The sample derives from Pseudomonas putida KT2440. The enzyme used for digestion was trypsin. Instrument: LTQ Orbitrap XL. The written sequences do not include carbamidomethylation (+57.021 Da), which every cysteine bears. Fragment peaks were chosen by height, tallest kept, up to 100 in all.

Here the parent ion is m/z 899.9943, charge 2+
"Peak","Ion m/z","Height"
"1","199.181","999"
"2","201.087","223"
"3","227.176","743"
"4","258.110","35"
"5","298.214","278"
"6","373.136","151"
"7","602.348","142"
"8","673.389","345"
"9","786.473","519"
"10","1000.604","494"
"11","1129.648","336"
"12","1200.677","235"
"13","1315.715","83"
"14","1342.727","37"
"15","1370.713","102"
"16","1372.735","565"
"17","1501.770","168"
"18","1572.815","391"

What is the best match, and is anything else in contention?
LIAEGDAETILANELVK
How sure: 0.99

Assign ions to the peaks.
602.348	y5
673.389	y6 +A
786.473	y7 +L
1000.604	y9 +TI
1129.648	y10 +E
1200.677	y11 +A
1315.715	y12 +D
1372.735	y13 +G
1501.770	y14 +E
1572.815	y15 +A
227.176	b2 +LI
298.214	b3 +A
199.181	a2
201.087	internal AE
258.110	internal AEG
373.136	internal AEGD

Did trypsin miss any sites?
The peptide contains none.